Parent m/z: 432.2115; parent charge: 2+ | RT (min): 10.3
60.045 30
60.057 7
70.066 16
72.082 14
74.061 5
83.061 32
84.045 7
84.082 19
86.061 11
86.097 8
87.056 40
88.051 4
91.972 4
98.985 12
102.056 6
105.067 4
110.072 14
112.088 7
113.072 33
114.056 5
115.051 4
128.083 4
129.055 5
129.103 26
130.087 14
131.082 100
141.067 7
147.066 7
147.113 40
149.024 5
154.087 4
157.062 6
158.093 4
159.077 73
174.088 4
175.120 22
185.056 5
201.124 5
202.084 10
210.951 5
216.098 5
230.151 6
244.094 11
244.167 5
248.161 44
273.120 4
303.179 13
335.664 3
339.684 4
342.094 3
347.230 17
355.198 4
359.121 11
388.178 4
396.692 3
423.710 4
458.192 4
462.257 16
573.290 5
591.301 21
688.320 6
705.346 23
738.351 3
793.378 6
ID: ASNEDVTK, probability 99%
Modified residues: none
Elemental formula: C34H58N10O16
Calculated monoisotopic mass: 862.4032 Da
Precursor error: +6.0 ppm
Bond coverage: 7 of 7
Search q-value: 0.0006
Protein match: PC4 and SFRS1-interacting protein (PSIP1, O75475)
Order not fixed by the main ion series: none
Marked peaks: 60.045 immonium S; 72.082 immonium V; 74.061 immonium T; 84.045 immonium E-H2O; 84.082 immonium K-NH3; 87.056 immonium N; 102.056 immonium E; 129.103 y1-H2O; 130.087 y1-NH3; 131.082 a2; 141.067 b2-H2O; 147.113 y1; 159.077 b2; 174.088 int(SN-CO); 201.124 int(VT); 202.084 int(SN); 216.098 int(NE-CO); 230.151 y2-H2O; 244.094 int(NE); 248.161 y2; 273.120 b3; 347.230 y3; 359.121 int(NED); 388.178 y7-NH3++; 396.692 y7++; 458.192 int(NEDV); 462.257 y4; 573.290 y5-H2O; 591.301 y5; 688.320 y6-NH3; 705.346 y6

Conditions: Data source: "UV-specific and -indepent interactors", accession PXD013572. organism=Homo sapiens. Chromatin-enriched fractions, benzonase-solubilised, GFP-Trap pull-down 1 h after UV-C (20 J/m2) or mock; on-bead trypsin digestion, C18 StageTip desalting; EASY-nLC 1000 C18 nanoLC, Q Exactive positive-mode top-7 DDA, label-free quantification in MaxQuant. Experimental condition: strain: U2OS Flp-In/T-REx; material: cells, chromatin-enriched fraction; treatment: UV-C irradiation; dose: 20 J/m2; time: 1 h after UV; medium: DMEM with 10% fetal bovine serum. Digestion was done with trypsin. Data were collected with HCD fragmentation on Q Exactive.